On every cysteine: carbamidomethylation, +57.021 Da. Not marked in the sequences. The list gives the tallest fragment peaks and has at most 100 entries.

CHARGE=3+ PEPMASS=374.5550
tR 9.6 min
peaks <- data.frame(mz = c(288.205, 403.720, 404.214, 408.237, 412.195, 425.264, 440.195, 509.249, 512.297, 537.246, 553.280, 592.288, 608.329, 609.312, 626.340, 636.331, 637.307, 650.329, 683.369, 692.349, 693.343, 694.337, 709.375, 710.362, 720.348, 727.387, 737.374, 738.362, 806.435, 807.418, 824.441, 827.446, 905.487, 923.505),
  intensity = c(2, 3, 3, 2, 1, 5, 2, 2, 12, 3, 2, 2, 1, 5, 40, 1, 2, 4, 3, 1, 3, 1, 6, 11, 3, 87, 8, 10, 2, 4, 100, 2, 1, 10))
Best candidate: VVVPTNSHIR 99%
Modifications: none | Elemental formula: C49H84N16O14 | Monoisotopic mass: 1120.6353 Da | Intensity explained: 87% | Bond coverage: 7 of 9 | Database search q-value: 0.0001 | Measured neutral mass: 1120.643 Da | Residues the ladder does not order: I9-R10
Matched peaks:
  288.205 y2
  403.720 y7-H2O^2+
  404.214 y7-NH3^2+
  408.237 y3-NH3
  425.264 y3
  512.297 y4
  537.246 internal PTNSH
  608.329 y5-H2O
  609.312 y5-NH3
  626.340 y5
  650.329 internal PTNSHI
  709.375 y6-H2O
  710.362 y6-NH3
  727.387 y6
  806.435 y7-H2O
  807.418 y7-NH3
  824.441 y7
  923.505 y8

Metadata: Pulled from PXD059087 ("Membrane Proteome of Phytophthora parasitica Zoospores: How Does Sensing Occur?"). Taxon: Phytophthora nicotianae. Sample details: material: zoospore flagella membrane fraction; time: zoospore stage; medium: V8 liquid medium, then 2% water agar for 7 days, zoospores released in water; extract: membrane-enriched (Mem-PER), SDS-PAGE gel band in-gel tryptic digest. Protease for the digest: trypsin. Analysis was carried out on timsTOF Pro.